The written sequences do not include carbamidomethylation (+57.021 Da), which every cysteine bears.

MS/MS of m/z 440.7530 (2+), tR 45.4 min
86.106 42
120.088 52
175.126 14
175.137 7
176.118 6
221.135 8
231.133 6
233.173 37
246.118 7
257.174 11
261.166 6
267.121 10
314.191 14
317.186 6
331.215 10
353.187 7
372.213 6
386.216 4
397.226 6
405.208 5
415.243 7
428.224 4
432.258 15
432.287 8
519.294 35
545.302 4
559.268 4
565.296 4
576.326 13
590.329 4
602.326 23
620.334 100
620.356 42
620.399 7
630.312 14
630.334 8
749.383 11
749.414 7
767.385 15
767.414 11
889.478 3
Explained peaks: 331.215 -> y3, 432.258 -> y4, 519.294 -> y5, 620.334 -> y6, 767.414 -> y7, 261.166 -> b2, 314.191 -> y3-NH3, 602.326 -> y6-H2O, 749.383 -> y7-H2O
Rank 1: LFTSTGVR
Confidence: 99%
PTMs: none | Molecular formula: C39H65N11O12 | Precursor error: +11.4 ppm | Intensity explained: 37% | Backbone bonds with an ion: 5 of 7 | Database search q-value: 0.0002 | Measured neutral mass: 879.491 Da

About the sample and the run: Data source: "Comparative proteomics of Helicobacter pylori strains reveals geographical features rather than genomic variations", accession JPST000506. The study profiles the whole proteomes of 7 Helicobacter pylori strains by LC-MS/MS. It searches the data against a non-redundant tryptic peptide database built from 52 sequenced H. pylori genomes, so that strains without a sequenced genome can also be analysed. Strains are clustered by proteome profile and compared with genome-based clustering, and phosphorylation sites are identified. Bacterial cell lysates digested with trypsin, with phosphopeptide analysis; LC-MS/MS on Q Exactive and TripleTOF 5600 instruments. Sample conditions: organism: Helicobacter pylori. Proteins were cut into peptides with trypsin.